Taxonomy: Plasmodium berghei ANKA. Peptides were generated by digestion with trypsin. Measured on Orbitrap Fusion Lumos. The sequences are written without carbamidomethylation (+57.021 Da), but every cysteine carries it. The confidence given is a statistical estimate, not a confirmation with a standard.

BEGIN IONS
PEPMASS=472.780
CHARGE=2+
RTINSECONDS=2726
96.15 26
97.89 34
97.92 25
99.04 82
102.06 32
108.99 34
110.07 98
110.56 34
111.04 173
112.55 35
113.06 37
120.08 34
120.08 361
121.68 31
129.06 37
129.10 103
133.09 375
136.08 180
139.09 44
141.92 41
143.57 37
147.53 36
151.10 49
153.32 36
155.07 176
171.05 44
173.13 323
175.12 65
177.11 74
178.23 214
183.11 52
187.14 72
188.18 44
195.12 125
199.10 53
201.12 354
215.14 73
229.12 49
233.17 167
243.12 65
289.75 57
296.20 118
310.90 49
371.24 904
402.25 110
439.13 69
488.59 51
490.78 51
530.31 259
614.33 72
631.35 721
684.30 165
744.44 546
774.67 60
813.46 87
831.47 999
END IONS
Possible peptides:
1. ISLTQNLR	almost certain, 99%
Share of listed intensity explained: 47% | Backbone bonds with an ion: 6 of 7 | From protein: CCR4-NOT transcription complex subunit 1, putative (PBANKA_0943100, A0A509AIX9) | Residues: 1078-1085
Annotation: 175.12 y1+, 402.25 y3+, 530.31 y4+, 631.35 y5+, 744.44 y6+, 831.47 y7+, 201.12 b2+, 614.33 y5-NH3+, 813.46 y7-H2O+, 183.11 b2-H2O+, 296.20 b3-H2O+, 173.13 a2+, 187.14 LT-CO internal, 215.14 LT internal